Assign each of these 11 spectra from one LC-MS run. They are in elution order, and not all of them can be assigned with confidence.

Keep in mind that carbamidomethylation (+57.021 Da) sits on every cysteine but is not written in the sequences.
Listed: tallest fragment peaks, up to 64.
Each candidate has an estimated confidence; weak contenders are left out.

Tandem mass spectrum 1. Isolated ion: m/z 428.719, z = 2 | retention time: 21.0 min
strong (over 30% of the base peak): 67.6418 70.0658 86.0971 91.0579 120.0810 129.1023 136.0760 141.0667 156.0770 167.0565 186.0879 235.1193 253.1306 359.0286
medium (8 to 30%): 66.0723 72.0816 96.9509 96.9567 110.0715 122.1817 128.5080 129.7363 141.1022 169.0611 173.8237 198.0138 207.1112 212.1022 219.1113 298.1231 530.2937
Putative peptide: no peptide assigned

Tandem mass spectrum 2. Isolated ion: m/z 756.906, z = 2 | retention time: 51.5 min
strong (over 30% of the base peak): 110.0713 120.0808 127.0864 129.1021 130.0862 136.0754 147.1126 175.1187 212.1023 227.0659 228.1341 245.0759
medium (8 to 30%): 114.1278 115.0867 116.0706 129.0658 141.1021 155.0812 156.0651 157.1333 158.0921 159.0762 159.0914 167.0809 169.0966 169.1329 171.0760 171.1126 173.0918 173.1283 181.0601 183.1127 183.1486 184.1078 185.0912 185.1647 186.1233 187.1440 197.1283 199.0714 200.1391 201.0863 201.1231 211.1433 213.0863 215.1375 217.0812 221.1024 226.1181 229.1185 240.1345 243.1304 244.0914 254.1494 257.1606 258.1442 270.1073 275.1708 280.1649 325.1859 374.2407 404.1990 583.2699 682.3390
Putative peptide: EDVPNLEEVIVQK via the M+1 peak
Estimated probability: 45%
Explained peaks: 147.1126 is y(1), 275.1708 is y(2), 374.2407 is y(3), 245.0759 is b(2), 129.1021 is y(1)-H2O, 130.0862 is y(1)-NH3, 257.1606 is y(2)-H2O, 258.1442 is y(2)-NH3, 227.0659 is b(2)-H2O, 217.0812 is a(2)

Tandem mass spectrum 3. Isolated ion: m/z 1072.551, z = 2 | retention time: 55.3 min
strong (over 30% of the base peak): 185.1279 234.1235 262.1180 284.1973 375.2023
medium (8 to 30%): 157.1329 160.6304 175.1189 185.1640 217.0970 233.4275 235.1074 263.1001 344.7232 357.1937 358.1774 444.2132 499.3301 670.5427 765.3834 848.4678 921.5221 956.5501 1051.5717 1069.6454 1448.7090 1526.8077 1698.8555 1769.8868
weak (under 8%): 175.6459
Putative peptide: NFLAGDEDNVISQIQ[+0.9840]RPVK
Estimated probability: 50%
Next best: NFLAGDEDNVISQ[+0.9840]IQRPVK, 35%
These differ only in where the modification sits.
Explained peaks, assuming the first: 499.3301 is y(4), 956.5501 is y(8), 1069.6454 is y(9), 1526.8077 is y(13), 1698.8555 is y(15), 1769.8868 is y(16), 262.1180 is b(2), 375.2023 is b(3), 357.1937 is b(3)-H2O, 358.1774 is b(3)-NH3, 234.1235 is a(2), 157.1329 is int. LA-CO, 185.1279 is int. LA

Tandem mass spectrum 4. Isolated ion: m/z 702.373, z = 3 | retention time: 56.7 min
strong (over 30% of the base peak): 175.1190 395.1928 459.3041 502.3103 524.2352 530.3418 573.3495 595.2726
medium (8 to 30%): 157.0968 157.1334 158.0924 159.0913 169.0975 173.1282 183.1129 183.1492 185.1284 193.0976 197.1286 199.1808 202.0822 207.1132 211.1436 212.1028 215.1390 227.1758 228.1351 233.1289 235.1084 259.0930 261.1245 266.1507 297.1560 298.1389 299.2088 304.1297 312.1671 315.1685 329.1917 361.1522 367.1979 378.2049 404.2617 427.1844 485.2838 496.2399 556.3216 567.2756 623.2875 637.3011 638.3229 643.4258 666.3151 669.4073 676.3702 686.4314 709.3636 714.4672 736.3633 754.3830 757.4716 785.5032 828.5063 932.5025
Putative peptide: VGYGTYLPPAEEAAIAGVK[+43.0058]R
Estimated probability: 40%
Explained peaks: 175.1190 is y(1), 502.3103 is y(4), 573.3495 is y(5), 686.4314 is y(6), 757.4716 is y(7), 828.5063 is y(8), 676.3702 is y(13)²⁺, 157.0968 is b(2), 754.3830 is b(7), 158.0924 is y(1)-NH3, 329.1917 is y(2)-NH3, 485.2838 is y(4)-NH3, 556.3216 is y(5)-NH3, 669.4073 is y(6)-NH3, 623.2875 is b(6)-H2O, 736.3633 is b(7)-H2O, 228.1351 is int. AGV, 266.1507 is int. PPA, 298.1389 is int. PAE, 378.2049 is int. TYL, 395.1928 is int. PPAE, 427.1844 is int. PAEE, 524.2352 is int. PPAEE, 595.2726 is int. PPAEEA

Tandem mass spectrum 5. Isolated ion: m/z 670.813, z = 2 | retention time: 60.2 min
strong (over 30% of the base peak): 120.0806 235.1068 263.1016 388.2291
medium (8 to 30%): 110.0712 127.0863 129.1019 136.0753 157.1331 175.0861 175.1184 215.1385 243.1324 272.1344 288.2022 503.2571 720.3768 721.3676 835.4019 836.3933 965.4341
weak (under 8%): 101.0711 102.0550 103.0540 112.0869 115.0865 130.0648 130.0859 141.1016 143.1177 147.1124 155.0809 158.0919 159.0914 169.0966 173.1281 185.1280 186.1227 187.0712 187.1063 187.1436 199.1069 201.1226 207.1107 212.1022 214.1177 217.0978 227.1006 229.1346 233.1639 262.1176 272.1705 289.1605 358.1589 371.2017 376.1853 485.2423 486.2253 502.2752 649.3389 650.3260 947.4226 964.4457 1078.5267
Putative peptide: DFLEDAFN[+0.9840]VNR
Estimated probability: 90%
PTMs: deamidation on N8 | Formula: C59H85N15O21 | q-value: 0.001
Explained peaks: 175.1184 is y(1), 289.1605 is y(2), 388.2291 is y(3), 503.2571 is y(4), 650.3260 is y(5), 721.3676 is y(6), 836.3933 is y(7), 965.4341 is y(8), 1078.5267 is y(9), 263.1016 is b(2), 376.1853 is b(3), 158.0919 is y(1)-NH3, 272.1344 is y(2)-NH3, 371.2017 is y(3)-NH3, 486.2253 is y(4)-NH3, 947.4226 is y(8)-H2O, 235.1068 is a(2), 186.1227 is int. VN-CO, 187.0712 is int. DA, 214.1177 is int. VN, 215.1385 is int. LE-CO, 243.1324 is int. LE, 358.1589 is int. LED, 102.0550 is E immonium, 112.0869 is R-NH3 immonium, 120.0806 is F immonium

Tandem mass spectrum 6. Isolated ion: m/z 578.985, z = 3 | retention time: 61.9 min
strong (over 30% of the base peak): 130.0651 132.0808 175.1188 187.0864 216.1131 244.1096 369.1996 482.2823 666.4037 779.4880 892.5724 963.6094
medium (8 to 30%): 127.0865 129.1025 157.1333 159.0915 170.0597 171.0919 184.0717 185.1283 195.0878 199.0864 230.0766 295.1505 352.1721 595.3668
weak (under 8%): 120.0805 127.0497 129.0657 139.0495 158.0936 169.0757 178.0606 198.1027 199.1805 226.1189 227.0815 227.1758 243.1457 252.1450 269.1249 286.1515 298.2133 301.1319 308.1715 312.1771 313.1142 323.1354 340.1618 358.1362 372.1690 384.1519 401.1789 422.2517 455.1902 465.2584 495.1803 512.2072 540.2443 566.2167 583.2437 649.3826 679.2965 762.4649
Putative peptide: GWGADNK[+43.0058]AIIAILGHR
Estimated probability: 90%
PTMs: carbamylation on K7 | Formula: C77H123N25O21 | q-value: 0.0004
Explained peaks: 175.1188 is y(1), 312.1771 is y(2), 369.1996 is y(3), 482.2823 is y(4), 595.3668 is y(5), 666.4037 is y(6), 779.4880 is y(7), 892.5724 is y(8), 963.6094 is y(9), 244.1096 is b(2), 301.1319 is b(3), 372.1690 is b(4), 158.0936 is y(1)-NH3, 295.1505 is y(2)-NH3, 352.1721 is y(3)-NH3, 465.2584 is y(4)-NH3, 649.3826 is y(6)-NH3, 762.4649 is y(7)-NH3, 216.1131 is a(2), 129.0657 is int. GA, 157.1333 is int. AI-CO, 185.1283 is int. AI, 195.0878 is int. GH, 199.1805 is int. II-CO, 227.1758 is int. II, 230.0766 is int. DN, 243.1457 is int. K[+43.0058]A, 286.1515 is int. NK[+43.0058], 298.2133 is int. AII, 308.1715 is int. LGH, 358.1362 is int. GADN, 401.1789 is int. DNK[+43.0058], 159.0915 is W immonium

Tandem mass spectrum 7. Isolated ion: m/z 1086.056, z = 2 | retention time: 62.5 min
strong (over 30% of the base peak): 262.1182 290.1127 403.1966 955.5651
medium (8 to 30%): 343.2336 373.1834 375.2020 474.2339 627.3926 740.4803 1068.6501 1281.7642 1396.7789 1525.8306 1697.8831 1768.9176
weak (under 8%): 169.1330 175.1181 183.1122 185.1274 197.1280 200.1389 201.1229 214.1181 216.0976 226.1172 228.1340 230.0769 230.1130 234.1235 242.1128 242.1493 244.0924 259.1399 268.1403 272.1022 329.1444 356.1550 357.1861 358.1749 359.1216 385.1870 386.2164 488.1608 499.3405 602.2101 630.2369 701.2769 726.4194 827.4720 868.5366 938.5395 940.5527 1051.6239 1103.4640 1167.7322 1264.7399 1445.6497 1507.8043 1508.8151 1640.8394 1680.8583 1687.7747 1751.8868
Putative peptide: [+27.9949]-NFLAGDEDNVISQIQRPVK
Estimated probability: 90%
PTMs: formylation on the N-terminus | Formula: C94H151N27O32 | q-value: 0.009
Explained peaks: 343.2336 is y(3), 499.3405 is y(4), 627.3926 is y(5), 740.4803 is y(6), 868.5366 is y(7), 955.5651 is y(8), 1068.6501 is y(9), 1281.7642 is y(11), 1396.7789 is y(12), 1525.8306 is y(13), 1697.8831 is y(15), 1768.9176 is y(16), 290.1127 is b(2), 403.1966 is b(3), 474.2339 is b(4), 1103.4640 is b(10), 938.5395 is y(8)-NH3, 1051.6239 is y(9)-NH3, 1264.7399 is y(11)-NH3, 1508.8151 is y(13)-NH3, 1680.8583 is y(15)-NH3, 1751.8868 is y(16)-NH3, 272.1022 is b(2)-H2O, 385.1870 is b(3)-H2O, 262.1182 is a(2), 375.2020 is a(3), 169.1330 is int. PV-CO, 183.1122 is int. IS-H2O, 185.1274 is int. LA, 197.1280 is int. PV, 201.1229 is int. IS, 214.1181 is int. NV, 216.0976 is int. SQ, 230.0769 is int. DN, 242.1493 is int. QI, 244.0924 is int. AGD, 329.1444 is int. DNV, 359.1216 is int. EDN

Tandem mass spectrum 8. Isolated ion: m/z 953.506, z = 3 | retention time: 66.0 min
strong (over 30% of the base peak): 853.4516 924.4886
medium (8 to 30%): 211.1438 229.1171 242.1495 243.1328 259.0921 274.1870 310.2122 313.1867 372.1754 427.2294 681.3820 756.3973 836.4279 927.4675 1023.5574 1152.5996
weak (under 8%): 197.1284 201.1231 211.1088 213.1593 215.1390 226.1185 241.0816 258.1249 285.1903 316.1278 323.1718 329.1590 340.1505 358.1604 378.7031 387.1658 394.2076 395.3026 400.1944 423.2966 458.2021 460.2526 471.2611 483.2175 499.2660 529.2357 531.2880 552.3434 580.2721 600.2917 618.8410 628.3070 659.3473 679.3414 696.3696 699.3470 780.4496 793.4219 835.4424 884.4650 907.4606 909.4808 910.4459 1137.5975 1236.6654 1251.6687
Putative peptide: AAVAWEAGK[+43.0058]PLVIEEVEVAPPQAGEVR
Estimated probability: 90%
PTMs: carbamylation on K9 | Formula: C128H204N34O40 | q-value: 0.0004
Explained peaks: 274.1870 is y(2), 460.2526 is y(4), 531.2880 is y(5), 659.3473 is y(6), 756.3973 is y(7), 378.7031 is y(7)²⁺, 853.4516 is y(8), 427.2294 is y(8)²⁺, 924.4886 is y(9), 1023.5574 is y(10), 1152.5996 is y(11), 1251.6687 is y(12), 242.1495 is b(3), 313.1867 is b(4), 499.2660 is b(5), 628.3070 is b(6), 699.3470 is b(7), 927.4675 is b(9), 1137.5975 is b(11), 1236.6654 is b(12), 618.8410 is b(12)²⁺, 835.4424 is y(8)-H2O, 836.4279 is y(8)-NH3, 907.4606 is y(9)-NH3, 910.4459 is b(9)-NH3, 909.4808 is b(17)-H2O²⁺, 285.1903 is a(4), 201.1231 is int. EV-CO, 211.1088 is int. EV-H2O, 211.1438 is int. PL, 213.1593 is int. LV, 215.1390 is int. IE-CO, 226.1185 is int. PQ, 229.1171 is int. EV, 241.0816 is int. EE-H2O, 243.1328 is int. IE, 258.1249 is int. AW, 259.0921 is int. EE, 310.2122 is int. PLV, 316.1278 is int. WE, 323.1718 is int. PPQ, 340.1505 is int. EEV-H2O, 358.1604 is int. EEV, 372.1754 is int. IEE, 387.1658 is int. AWE, 394.2076 is int. APPQ, 423.2966 is int. PLVI, 458.2021 is int. AWEA, 483.2175 is int. PQAGE, 580.2721 is int. PPQAGE, 681.3820 is int. PLVIEE

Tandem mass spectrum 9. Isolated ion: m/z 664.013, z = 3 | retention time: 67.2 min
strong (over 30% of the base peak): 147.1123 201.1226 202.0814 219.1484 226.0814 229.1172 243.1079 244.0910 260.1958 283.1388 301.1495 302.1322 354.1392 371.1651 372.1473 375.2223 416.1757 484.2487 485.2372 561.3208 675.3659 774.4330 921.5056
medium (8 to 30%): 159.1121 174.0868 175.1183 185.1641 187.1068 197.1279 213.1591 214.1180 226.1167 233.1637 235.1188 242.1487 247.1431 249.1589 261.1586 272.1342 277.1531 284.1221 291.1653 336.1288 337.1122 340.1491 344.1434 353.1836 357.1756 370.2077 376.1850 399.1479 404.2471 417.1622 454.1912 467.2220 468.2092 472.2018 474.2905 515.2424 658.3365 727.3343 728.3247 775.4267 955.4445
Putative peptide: NQQLQDLDLFVNSVDLK via the M+1 peak
Estimated probability: 90%
PTMs: none | Formula: C87H141N23O30
Explained peaks: 147.1123 is y(1), 260.1958 is y(2), 375.2223 is y(3), 474.2905 is y(4), 561.3208 is y(5), 675.3659 is y(6), 774.4330 is y(7), 921.5056 is y(8), 243.1079 is b(2), 371.1651 is b(3), 484.2487 is b(4), 727.3343 is b(6), 955.4445 is b(8), 658.3365 is y(6)-NH3, 226.0814 is b(2)-NH3, 354.1392 is b(3)-NH3, 467.2220 is b(4)-NH3, 159.1121 is int. SV-CO, 174.0868 is int. NS-CO, 187.1068 is int. SV, 201.1226 is int. DL-CO, 202.0814 is int. NS, 214.1180 is int. VN, 219.1484 is int. FV-CO, 229.1172 is int. DL, 233.1637 is int. LF-CO, 242.1487 is int. QL, 244.0910 is int. QD, 247.1431 is int. FV, 261.1586 is int. LF, 283.1388 is int. VNS-H2O, 284.1221 is int. SVD-H2O, 301.1495 is int. VNS, 302.1322 is int. SVD, 344.1434 is int. DLD, 357.1756 is int. LQD, 370.2077 is int. QQL, 376.1850 is int. DLF, 416.1757 is int. NSVD, 472.2018 is int. QDLD, 485.2372 is int. QLQD

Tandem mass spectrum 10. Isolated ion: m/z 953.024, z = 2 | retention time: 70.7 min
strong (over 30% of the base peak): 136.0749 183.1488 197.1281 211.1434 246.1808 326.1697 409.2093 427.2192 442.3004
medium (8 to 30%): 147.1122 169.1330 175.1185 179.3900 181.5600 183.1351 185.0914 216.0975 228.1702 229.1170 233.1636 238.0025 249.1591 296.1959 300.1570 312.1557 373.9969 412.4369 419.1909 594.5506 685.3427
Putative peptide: PLDTIYSNFIDALPVVK
Estimated probability: 85%
PTMs: none | Formula: C90H141N19O26 | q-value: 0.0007
Explained peaks: 147.1122 is y(1), 246.1808 is y(2), 442.3004 is y(4), 211.1434 is b(2), 326.1697 is b(3), 427.2192 is b(4), 228.1702 is y(2)-H2O, 409.2093 is b(4)-H2O, 183.1488 is a(2), 169.1330 is int. PV-CO, 197.1281 is int. PV, 229.1170 is int. LD, 296.1959 is int. PVV, 300.1570 is int. IDA, 136.0749 is Y immonium

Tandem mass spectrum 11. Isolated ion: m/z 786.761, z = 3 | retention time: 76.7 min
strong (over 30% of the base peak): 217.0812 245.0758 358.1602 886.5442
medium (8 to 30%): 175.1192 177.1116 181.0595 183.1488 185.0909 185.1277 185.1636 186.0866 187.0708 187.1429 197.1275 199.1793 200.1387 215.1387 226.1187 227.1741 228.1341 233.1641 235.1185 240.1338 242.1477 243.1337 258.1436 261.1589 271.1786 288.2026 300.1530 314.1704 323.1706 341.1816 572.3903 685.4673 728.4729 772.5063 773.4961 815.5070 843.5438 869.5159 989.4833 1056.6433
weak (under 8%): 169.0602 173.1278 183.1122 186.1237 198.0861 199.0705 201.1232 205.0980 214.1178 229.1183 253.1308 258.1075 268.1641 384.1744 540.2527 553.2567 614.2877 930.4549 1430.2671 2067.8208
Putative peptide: DELLEAAGELFANVASGVLK[+43.0058]IR
Estimated probability: 40%
Explained peaks: 175.1192 is y(1), 288.2026 is y(2), 572.3903 is y(4), 728.4729 is y(6), 815.5070 is y(7), 886.5442 is y(8), 245.0758 is b(2), 358.1602 is b(3), 271.1786 is y(2)-NH3, 869.5159 is y(8)-NH3, 217.0812 is a(2), 169.0602 is int. GE-H2O, 186.0866 is int. AN, 186.1237 is int. NV-CO, 187.0708 is int. GE, 199.1793 is int. LL-CO, 214.1178 is int. NV, 215.1387 is int. EL-CO, 227.1741 is int. LL, 233.1641 is int. LF-CO, 240.1338 is int. VAS-H2O, 243.1337 is int. EL, 258.1075 is int. AGE, 258.1436 is int. VAS, 261.1589 is int. LF, 300.1530 is int. GEL, 314.1704 is int. LEA

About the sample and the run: Protease for the digest: trypsin. Fragmentation: HCD.